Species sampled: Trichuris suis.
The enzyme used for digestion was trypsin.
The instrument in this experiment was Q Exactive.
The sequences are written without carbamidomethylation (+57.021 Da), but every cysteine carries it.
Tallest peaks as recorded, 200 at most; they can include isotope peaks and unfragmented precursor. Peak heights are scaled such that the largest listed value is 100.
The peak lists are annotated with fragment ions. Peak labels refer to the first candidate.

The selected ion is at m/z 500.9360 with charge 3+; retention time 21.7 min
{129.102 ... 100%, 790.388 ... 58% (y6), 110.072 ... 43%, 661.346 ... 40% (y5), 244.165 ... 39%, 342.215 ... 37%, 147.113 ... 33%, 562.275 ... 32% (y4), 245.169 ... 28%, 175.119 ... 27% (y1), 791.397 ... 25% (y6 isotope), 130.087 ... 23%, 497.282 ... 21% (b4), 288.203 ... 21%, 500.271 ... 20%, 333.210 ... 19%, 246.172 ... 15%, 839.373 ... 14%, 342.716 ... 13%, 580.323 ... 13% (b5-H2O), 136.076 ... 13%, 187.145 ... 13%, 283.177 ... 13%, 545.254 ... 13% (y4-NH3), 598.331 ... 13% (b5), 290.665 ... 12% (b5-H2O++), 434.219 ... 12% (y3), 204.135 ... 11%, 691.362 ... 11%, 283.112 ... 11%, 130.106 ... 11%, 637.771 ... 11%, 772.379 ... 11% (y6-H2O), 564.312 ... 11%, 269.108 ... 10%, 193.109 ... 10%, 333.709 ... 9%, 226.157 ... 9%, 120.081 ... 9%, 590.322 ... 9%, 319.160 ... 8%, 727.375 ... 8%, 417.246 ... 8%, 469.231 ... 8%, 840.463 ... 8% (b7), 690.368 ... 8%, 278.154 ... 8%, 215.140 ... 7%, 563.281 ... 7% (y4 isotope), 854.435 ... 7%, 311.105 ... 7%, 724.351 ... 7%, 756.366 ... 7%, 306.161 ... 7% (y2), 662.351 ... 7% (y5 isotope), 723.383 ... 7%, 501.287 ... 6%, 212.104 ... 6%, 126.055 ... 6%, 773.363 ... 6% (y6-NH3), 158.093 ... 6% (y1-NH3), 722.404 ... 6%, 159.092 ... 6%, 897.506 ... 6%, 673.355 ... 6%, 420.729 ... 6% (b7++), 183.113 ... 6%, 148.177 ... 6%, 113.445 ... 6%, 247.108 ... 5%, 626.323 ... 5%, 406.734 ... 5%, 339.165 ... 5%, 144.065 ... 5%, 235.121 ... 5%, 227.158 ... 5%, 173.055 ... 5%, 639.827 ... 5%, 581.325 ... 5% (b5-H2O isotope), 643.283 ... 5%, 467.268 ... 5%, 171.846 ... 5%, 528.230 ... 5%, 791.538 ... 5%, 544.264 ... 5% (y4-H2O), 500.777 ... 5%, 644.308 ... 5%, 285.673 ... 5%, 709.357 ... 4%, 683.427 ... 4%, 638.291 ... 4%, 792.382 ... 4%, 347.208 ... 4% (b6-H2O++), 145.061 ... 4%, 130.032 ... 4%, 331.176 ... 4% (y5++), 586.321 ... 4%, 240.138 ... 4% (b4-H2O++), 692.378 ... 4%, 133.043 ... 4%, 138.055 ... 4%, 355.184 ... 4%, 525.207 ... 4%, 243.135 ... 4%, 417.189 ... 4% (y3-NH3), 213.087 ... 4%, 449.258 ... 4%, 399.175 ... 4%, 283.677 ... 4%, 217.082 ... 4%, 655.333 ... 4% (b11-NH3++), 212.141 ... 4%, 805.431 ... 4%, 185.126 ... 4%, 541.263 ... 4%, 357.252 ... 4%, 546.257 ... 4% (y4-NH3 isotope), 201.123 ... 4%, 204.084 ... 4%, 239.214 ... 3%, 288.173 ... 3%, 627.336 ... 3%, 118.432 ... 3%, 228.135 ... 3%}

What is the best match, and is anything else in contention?
RKPDTIEVQQMR (firm)

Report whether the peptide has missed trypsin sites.
The number of missed sites is 1: after R1.